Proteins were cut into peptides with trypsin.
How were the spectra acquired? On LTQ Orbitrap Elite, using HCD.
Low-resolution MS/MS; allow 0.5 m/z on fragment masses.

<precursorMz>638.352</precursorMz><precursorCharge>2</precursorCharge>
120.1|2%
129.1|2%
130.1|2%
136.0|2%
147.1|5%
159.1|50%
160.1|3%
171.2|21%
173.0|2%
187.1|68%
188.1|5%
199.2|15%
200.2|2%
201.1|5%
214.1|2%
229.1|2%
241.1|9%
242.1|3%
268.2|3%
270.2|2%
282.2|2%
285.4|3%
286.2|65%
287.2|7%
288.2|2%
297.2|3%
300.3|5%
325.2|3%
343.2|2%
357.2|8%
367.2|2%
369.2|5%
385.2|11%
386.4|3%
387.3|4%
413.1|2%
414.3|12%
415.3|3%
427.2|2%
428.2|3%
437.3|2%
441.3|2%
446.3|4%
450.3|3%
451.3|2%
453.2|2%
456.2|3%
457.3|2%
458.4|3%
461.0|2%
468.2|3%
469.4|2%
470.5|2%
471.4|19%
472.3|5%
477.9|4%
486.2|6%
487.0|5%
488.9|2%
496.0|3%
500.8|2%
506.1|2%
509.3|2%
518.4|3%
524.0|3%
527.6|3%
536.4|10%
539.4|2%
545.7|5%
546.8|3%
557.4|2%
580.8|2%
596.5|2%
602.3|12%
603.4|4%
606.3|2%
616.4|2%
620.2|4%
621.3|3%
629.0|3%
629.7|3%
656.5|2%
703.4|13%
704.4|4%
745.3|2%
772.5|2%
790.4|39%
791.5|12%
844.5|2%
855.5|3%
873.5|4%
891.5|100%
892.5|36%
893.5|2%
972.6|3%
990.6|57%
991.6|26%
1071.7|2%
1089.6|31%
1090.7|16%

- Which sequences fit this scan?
  SVVVTSTMGPGIK (prob. 0.99)

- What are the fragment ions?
  147.1 is y1; 159.1 is a2; 187.1 is b2; 268.2 is b3-H2O; 286.2 is b3; 300.3 is y3-NH3; 357.2 is a4; 385.2 is b4; 386.4 is b4 iso1; 414.3 is y4; 415.3 is y4 iso1; 468.2 is b5-H2O; 471.4 is y5; 472.3 is y5 iso1; 486.2 is b5; 536.4 is y11-H2O²⁺; 602.3 is y6; 603.4 is y6 iso1; 703.4 is y7; 704.4 is y7 iso1; 772.5 is y8-H2O; 790.4 is y8; 791.5 is y8 iso1; 844.5 is b9-H2O; 873.5 is y9-H2O; 891.5 is y9; 892.5 is y9 iso1; 972.6 is y10-H2O; 990.6 is y10; 991.6 is y10 iso1; 1089.6 is y11; 1090.7 is y11 iso1